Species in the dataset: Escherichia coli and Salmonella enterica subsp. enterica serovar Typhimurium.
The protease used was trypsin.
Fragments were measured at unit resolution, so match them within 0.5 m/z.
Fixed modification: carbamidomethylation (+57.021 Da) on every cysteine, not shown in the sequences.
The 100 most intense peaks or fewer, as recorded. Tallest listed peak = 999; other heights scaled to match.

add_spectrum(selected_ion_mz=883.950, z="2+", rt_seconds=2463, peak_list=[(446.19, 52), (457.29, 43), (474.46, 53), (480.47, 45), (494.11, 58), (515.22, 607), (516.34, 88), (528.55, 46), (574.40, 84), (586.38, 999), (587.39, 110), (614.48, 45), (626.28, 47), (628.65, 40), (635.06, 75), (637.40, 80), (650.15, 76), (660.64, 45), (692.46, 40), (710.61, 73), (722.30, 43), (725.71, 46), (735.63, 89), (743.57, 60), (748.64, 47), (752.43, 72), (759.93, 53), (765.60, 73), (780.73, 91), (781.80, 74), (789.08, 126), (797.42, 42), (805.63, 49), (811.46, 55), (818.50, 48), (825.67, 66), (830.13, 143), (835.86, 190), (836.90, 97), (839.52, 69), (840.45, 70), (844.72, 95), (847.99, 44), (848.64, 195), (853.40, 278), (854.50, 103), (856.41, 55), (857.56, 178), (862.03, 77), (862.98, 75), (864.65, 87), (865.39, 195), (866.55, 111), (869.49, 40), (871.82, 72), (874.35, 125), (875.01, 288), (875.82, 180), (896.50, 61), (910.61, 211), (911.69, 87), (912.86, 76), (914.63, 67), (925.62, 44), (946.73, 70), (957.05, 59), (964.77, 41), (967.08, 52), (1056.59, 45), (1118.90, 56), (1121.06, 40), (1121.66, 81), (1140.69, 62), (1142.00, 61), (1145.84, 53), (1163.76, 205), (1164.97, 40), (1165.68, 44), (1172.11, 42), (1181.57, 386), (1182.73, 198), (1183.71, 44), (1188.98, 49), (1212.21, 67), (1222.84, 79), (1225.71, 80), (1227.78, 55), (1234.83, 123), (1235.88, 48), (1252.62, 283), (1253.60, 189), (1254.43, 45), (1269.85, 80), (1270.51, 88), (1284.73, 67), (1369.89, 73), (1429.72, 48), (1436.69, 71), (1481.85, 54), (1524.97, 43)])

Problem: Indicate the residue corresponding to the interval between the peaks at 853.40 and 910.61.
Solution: A difference of 57.21 is observed; it matches glycine (G), residue mass 57.02.

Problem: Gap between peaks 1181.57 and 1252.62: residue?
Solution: With a residue mass of 71.04, alanine (A) matches the gap of 71.05.

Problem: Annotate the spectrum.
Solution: {"515.22": "y4", "516.34": "y4 M+1", "586.38": "y5", "587.39": "y5 M+1", "789.08": "y15-H2O++", "848.64": "y16++", "853.40": "y8", "854.50": "y8 M+1", "875.01": "parent-H2O++", "896.50": "b9-H2O", "910.61": "y9", "911.69": "y9 M+1", "1181.57": "b12", "1182.73": "b12 M+1", "1252.62": "b13", "1253.60": "b13 M+1"}

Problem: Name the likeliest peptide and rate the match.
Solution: ATLIVEDDGPGIAPENR - 0.99

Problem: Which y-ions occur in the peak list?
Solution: y4, y5, y8, y9 and y16.

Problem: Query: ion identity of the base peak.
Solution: That peak, m/z 586.38, is y5: the last 5 residues (APENR), charge 1+.

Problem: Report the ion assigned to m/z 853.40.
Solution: The ion y8 gives the peak at m/z 853.40; it corresponds to the last 8 residues (PGIAPENR), charge 1+.

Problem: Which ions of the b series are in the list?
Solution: b12 and b13.